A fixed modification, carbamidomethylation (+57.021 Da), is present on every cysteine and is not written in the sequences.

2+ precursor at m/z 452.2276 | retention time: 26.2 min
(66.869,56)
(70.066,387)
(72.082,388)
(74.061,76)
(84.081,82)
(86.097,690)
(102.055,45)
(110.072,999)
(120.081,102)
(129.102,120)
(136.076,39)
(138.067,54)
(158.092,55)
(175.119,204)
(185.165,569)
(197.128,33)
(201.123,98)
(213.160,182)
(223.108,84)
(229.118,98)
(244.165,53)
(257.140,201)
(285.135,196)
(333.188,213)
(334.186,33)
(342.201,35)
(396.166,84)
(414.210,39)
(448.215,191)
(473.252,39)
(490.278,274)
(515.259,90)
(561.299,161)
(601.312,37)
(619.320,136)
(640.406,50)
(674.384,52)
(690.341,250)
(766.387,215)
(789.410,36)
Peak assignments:
P immonium: 70.066
E immonium: 102.055
H immonium: 110.072
F immonium: 120.081
y_1-NH3: 158.092
y_1: 175.119
a_2: 257.140
b_2: 285.135
b_3-H2O: 396.166
y_4-NH3: 473.252
y_4: 490.278
y_5-H2O: 601.312
y_5: 619.320
y_6: 766.387
Sequence: HFEPAFR
Confidence: 0.99
Modifications: none
Chemical formula: C43H58N12O10
Calculated monoisotopic mass: 902.4399 Da
Precursor error: +0.8 ppm
Matched intensity: 44%
Cleavages seen: 4 of 6
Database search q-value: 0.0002
Residues whose order the peaks leave open: P4-F6

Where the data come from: Organism(s): Myxococcus xanthus DK 1622. Enzyme used for proteolysis: trypsin. What were the spectra measured on? Q Exactive.